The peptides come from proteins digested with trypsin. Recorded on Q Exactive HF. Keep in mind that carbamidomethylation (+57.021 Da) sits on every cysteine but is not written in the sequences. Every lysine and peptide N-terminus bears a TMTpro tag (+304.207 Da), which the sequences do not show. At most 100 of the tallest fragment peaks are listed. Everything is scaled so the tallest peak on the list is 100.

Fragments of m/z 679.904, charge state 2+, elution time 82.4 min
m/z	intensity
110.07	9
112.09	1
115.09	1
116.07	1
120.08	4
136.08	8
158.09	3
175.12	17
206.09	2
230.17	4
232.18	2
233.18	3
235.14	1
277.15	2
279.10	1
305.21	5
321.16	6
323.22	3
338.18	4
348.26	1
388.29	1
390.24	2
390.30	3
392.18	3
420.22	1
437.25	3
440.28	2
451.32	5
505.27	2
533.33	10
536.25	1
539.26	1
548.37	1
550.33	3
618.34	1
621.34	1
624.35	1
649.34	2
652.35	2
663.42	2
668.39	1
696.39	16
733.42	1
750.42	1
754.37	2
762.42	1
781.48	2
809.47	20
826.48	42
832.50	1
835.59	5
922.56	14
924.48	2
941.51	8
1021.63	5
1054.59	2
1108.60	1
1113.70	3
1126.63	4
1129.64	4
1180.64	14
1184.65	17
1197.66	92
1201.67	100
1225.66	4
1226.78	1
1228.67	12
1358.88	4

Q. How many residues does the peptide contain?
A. A total of 8 residues.

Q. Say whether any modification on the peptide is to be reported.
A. Negative.

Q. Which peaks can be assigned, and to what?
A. y(1)+ (175.12); y(2)+ (338.18); y(3)+ (437.25); y(4)+ (550.33); y(5)+ (663.42); y(6)+ (826.48); y(7)+ (941.51); b(2)+ (533.33); b(3)+ (696.39); b(4)+ (809.47); b(5)+ (922.56); b(6)+ (1021.63); y(1)-NH3+ (158.09); y(2)-NH3+ (321.16); y(3)-NH3+ (420.22); y(7)-NH3+ (924.48); a(1)+ (390.30); a(3)+ (668.39); a(4)+ (781.48); internal YIL (390.24); internal DYI (392.18); internal DYIL (505.27); R-NH3 immonium (112.09); Y immonium (136.08); intact tag (305.21)

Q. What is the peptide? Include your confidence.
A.
1. IDYILVYR: 99%

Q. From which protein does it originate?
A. Anoctamin (Ano4, A0A0G2K0I0), residues 318 to 325; number of other genes with the same peptide: 2.

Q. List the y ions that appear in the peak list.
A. y1, y2, y3, y4, y5, y6 and y7.

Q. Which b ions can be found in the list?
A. b2, b3, b4, b5 and b6.